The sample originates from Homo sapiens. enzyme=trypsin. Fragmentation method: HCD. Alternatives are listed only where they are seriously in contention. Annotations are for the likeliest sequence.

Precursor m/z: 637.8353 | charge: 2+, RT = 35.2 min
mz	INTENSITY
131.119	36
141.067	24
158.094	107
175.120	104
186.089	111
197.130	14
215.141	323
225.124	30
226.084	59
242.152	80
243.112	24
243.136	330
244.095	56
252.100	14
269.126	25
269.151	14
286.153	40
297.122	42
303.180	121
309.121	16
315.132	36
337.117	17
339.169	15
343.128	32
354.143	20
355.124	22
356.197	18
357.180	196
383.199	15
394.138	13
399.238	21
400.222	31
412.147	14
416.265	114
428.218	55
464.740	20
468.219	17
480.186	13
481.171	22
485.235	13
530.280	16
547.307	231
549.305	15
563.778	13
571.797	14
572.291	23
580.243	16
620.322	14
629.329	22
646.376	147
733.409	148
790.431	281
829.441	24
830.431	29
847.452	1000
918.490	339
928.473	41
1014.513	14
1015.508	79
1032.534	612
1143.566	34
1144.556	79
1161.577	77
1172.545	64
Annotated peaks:
| m/z | ion |
|---|---|
| 175.120 | y1 +R |
| 303.180 | y2 +Q |
| 416.265 | y3 +I |
| 547.307 | y4 +M |
| 646.376 | y5 +V |
| 733.409 | y6 +S |
| 790.431 | y7 +G |
| 847.452 | y8 +G |
| 918.490 | y9 +A |
| 1032.534 | y10 +N |
| 1161.577 | y11 +Q(+0.98) |
| 243.136 | b2 +IQ(+0.98) |
| 357.180 | b3 +N |
| 428.218 | b4 +A |
| 485.235 | b5 +G |
| 158.094 | y1-NH3 |
| 286.153 | y2-NH3 |
| 399.238 | y3-NH3 |
| 530.280 | y4-NH3 |
| 829.441 | y8-H2O |
| 830.431 | y8-NH3 |
| 1015.508 | y10-NH3 |
| 1143.566 | y11-H2O |
| 1144.556 | y11-NH3 |
| 572.291 | y11-H2O^2 |
| 225.124 | b2-H2O |
| 339.169 | b3-H2O |
| 215.141 | a2 |
| 400.222 | a4 |
| 186.089 | internal NA |
| 242.152 | internal IQ |
| 243.112 | internal NAG |
| 244.095 | internal Q(+0.98)N |
| 315.132 | internal Q(+0.98)NA |
Putative peptide: IQ(+0.98)NAGGSVMIQR 0.99
Modified residues: deamidation on Q2 | Molecular formula: C52H91N17O18S | Mass error: +8.8 ppm | Measured neutral mass: 1273.656 Da